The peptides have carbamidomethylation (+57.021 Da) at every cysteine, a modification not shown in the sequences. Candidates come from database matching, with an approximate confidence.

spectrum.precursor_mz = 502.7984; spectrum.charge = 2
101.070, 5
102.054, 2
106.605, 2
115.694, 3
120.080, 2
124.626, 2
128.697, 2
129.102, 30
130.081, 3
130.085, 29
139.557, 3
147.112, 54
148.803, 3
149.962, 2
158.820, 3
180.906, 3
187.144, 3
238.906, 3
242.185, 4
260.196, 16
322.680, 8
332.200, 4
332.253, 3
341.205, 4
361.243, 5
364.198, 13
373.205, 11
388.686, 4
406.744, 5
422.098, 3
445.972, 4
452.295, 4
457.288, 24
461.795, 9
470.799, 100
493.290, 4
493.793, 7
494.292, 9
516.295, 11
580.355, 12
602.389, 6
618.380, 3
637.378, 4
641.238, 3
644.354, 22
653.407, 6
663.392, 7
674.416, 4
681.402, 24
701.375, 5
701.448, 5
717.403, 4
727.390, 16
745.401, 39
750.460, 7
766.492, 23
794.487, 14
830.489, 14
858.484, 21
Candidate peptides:
* M[+15.9949]RVLQTIK [99%]
Modified residues: oxidation on M1; Precursor mass error: -2.6 ppm; Order taken from the database: M1-R2
Fragment ions:
ion	m/z
y1	147.11
y2	260.20
y3	361.24
y5	602.39
y6	701.45
b4	516.30
b5	644.35
b5²⁺	322.68
b6	745.40
b6²⁺	373.21
b7	858.48
y1-H2O	129.10
y1-NH3	130.09
y2-H2O	242.19
b4-CH4SO	452.30
b5-CH4SO	580.36
b6-CH4SO	681.40
b6-H2O	727.39
b6-H2O²⁺	364.20
b7-CH4SO	794.49
a6	717.40
a7	830.49
precursor-CH4SO²⁺	470.80
precursor-H2O²⁺	493.79
immonium Q	101.07

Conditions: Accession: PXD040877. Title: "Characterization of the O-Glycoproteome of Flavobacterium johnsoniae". The material is from Flavobacterium johnsoniae UW101. The sample: strain: UW101; extract: SDS-PAGE gel bands, trypsin digest. The digestion used trypsin. Instrument for these spectra: Orbitrap Fusion Lumos.